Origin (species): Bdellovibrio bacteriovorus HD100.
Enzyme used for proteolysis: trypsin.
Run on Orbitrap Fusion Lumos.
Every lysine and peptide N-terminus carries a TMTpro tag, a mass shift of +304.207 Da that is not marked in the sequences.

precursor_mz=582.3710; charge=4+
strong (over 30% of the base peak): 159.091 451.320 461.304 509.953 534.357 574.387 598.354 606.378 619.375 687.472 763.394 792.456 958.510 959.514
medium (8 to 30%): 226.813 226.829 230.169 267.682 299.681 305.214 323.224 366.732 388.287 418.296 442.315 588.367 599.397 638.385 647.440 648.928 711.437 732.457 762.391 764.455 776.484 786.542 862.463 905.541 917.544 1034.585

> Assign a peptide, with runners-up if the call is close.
{"SGAVLANIVNSIKK": "high, 99%"}

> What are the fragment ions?
  305.214 whole tag
  442.315 y(2)++
  451.320 y(1)
  599.397 y(5)++
  619.375 b(4)
  648.928 y(6)++
  732.457 b(5)
  917.544 b(7)
Likely also present: GVLIVPVNTLMQR (3+, m/z 582.02): b(2) 461.304, b(3) 574.387, b(4) 687.472, y(6) 762.391, b(5) 786.542, y(8) 958.510